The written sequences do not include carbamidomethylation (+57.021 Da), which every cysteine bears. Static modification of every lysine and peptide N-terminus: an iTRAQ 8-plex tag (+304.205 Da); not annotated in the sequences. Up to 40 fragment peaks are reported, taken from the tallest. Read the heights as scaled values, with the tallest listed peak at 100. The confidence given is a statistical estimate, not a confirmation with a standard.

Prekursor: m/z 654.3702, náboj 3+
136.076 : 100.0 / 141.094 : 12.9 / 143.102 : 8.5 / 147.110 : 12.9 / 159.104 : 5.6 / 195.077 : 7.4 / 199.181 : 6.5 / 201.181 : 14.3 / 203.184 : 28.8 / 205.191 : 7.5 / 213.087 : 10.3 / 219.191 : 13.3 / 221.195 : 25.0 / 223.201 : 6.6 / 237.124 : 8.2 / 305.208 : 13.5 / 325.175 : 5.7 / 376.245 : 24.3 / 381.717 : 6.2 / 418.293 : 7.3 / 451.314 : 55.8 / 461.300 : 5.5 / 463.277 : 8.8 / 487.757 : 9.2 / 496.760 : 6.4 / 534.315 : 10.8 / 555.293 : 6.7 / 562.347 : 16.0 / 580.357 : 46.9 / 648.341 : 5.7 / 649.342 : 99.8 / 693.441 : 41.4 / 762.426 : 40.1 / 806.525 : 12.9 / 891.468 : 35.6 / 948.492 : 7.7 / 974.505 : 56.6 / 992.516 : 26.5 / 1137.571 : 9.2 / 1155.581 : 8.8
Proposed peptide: ASADIETYLLEK
Estimated probability: 99%
Elemental formula: C74[13C]14H145N19[15N]2O28 | Error: -4.6 ppm | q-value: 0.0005
Peak annotations: imm. Y (136.076), b1 (376.245), y1 (451.314), b2 (463.277), b3 (534.315), y2-H2O (562.347), y2 (580.357), b4 (649.342), y3 (693.441), b5 (762.426), y4 (806.525), b6 (891.468), b7-H2O (974.505), b7 (992.516), b8-H2O (1137.571), b8 (1155.581)

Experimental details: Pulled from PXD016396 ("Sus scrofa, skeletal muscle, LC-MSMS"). The sample under study is from Sus scrofa domesticus. Digested with trypsin. MS2 spectra: HCD, acquired on Orbitrap Fusion.